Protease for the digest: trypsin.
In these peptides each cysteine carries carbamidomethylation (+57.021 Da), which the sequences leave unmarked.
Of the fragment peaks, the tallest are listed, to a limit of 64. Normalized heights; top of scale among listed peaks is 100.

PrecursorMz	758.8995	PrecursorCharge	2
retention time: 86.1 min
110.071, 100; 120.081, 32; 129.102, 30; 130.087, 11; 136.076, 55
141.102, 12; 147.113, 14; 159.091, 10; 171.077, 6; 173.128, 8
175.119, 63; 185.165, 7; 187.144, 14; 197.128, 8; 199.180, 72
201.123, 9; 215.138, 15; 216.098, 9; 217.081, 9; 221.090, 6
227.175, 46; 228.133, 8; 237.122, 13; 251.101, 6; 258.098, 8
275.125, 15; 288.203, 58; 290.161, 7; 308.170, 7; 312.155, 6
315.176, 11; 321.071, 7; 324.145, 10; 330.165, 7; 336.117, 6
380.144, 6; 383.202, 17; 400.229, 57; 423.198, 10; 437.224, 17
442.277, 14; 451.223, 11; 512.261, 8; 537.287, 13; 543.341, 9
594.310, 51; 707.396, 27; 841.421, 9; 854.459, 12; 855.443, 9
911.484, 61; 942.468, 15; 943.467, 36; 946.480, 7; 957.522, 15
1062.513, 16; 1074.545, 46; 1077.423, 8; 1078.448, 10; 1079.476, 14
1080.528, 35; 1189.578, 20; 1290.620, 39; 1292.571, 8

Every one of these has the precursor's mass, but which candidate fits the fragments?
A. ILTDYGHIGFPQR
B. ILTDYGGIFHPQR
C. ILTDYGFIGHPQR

Candidate C. Matched b and y ions: 8 for A, 9 for B and 11 for C.

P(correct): 0.99
Assigned peaks: H immonium 110.07; F immonium 120.08; Y immonium 136.08; y1 175.12; internal LT-28 187.14; internal LT-18 197.13; a2 199.18; internal LT 215.14; internal TD 217.08; internal YG 221.09; b2 227.18; internal IGH 308.17; internal LTD-18 312.16; internal LTD 330.17; internal DYG 336.12; internal TDY 380.14; y3-17 383.20; y3 400.23; y4 537.29; y5 594.31; y6 707.40; y7 854.46; y8 911.48; y9 1074.55; y10 1189.58; y11 1290.62